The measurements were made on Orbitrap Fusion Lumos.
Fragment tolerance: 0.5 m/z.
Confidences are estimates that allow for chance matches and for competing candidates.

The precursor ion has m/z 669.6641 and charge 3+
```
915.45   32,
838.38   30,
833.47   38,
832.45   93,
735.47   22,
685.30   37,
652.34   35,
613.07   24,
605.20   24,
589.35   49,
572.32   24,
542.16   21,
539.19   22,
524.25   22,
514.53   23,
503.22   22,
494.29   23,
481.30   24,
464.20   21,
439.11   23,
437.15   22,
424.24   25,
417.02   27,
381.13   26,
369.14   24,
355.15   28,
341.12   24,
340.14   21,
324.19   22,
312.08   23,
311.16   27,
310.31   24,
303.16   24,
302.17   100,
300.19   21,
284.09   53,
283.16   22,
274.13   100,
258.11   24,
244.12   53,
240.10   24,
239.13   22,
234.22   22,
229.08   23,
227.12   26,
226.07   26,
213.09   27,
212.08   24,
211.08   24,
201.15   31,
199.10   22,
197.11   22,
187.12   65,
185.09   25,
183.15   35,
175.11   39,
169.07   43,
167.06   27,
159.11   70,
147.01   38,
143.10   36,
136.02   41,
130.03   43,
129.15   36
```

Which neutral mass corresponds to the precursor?
Taking the proton mass 1.00728 off the m/z and then multiplying by 3 gives 2005.970 Da.

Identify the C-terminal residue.
The residue is lysine (K).

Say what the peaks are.
y1 (147.01); y2 (244.12); y3 (381.13); y6 (735.47); y7 (832.45); b2 (302.17); y1-H2O (129.15); y2-NH3 (227.12); y8-H3PO4 (915.45); b2-H2O (284.09); b11-H3PO4^2 (539.19); a2 (274.13); y11-H3PO4^2 or y10^2 (613.07); b7 or b13^2 (685.30); immonium W (159.11); y7 M+1 (833.47)

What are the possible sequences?
  DWLGVGGPVLT[Phospho]PPQEHPK (99%)

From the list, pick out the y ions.
y1, y2, y3, y6 and y7.

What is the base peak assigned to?
The annotation at m/z 274.13 is a2, which stands for the first 2 residues (DW), charge 1+, minus CO.

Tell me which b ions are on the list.
b2.

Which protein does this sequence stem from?
Single-strand selective monofunctional uracil DNA glycosylase (Smug1, Q6P5C5), residues 108 to 125.